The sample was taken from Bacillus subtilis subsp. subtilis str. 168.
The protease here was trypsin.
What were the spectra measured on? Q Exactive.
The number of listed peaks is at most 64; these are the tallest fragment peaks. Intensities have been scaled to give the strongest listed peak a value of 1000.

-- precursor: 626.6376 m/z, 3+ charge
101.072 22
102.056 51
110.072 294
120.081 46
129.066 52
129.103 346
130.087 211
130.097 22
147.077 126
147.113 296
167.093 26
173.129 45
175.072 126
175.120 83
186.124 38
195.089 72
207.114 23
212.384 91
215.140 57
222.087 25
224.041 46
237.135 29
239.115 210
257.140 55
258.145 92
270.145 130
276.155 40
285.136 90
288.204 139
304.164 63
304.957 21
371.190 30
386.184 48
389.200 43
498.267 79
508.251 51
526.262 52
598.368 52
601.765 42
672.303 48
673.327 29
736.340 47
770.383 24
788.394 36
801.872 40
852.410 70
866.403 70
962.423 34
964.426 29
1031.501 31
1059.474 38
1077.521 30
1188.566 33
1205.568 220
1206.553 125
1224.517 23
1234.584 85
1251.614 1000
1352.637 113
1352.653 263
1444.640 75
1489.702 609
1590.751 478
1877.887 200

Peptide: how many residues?
A total of 16 residues.

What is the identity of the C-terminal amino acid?
K, that is, lysine.

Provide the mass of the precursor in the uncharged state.
1876.891 Da, the result of (m/z minus 1.00728) times 3.

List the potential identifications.
SSITHFSSDQNRELEK (prob. 0.99)

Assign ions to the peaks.
101.07 imm Q; 102.06 imm E; 110.07 imm H; 120.08 imm F; 129.10 y1-H2O; 130.09 y1-NH3; 147.08 a2; 147.11 y1; 175.07 b2; 215.14 int. IT; 239.12 int. TH; 257.14 int. HF-CO; 258.15 y2-H2O; 270.15 b3-H2O; 276.16 y2; 285.14 int. HF; 371.19 b4-H2O; 386.18 int. THF; 389.20 b4; 498.27 a5; 508.25 b5-H2O; 526.26 b5; 672.30 b12-NH3++; 673.33 b6; 736.34 b13-H2O++; 801.87 b14++; 852.41 y14++; 866.40 b15++; 962.42 b9; 1031.50 y8; 1188.57 y10-NH3; 1205.57 y10; 1352.64 y11; 1489.70 y12; 1590.75 y13; 1877.89 prec

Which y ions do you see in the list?
y1, y2, y8, y10, y11, y12, y13 and y14.

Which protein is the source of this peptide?
Uncharacterized protein YddK (yddK, P96648), residues 99 to 114.

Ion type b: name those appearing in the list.
b2, b4, b5, b6, b9, b14 and b15.

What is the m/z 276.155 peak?
m/z 276.155: y2, the last 2 residues (EK), charge 1+.